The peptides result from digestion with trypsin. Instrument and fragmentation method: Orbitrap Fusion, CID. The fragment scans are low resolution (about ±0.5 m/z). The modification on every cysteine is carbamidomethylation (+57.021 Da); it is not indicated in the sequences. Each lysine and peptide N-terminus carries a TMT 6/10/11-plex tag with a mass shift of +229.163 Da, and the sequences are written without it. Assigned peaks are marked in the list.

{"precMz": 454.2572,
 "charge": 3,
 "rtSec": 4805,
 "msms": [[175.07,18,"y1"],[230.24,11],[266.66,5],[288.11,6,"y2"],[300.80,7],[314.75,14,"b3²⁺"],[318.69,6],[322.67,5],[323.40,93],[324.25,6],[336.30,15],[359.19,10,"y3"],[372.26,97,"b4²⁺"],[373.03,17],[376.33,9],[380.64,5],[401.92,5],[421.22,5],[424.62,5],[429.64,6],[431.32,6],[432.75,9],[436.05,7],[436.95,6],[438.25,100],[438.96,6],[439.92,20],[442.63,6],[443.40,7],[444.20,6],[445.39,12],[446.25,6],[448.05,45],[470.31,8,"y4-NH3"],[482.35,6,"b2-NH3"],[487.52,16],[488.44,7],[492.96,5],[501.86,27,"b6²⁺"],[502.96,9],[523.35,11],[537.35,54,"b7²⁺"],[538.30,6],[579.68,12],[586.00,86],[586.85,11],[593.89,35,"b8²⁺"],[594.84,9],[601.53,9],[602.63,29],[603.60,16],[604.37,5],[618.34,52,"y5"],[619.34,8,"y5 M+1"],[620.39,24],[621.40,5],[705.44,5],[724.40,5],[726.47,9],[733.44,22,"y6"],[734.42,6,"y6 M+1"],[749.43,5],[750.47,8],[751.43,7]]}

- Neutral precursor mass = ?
  That works out to 1359.750 Da: (m/z − 1.00728) × 3.

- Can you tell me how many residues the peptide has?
  It contains 9 residues.

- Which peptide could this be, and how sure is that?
  RLEDMQALR
Confidence: 99%

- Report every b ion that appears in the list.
  b3, b4, b6, b7 and b8.

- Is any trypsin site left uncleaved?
  1, namely after R1.

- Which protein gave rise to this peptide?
  Misshapen-like kinase 1 (MINK1, Q8N4C8), residues 429 to 437.

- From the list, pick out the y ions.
  y1, y2, y3, y5 and y6.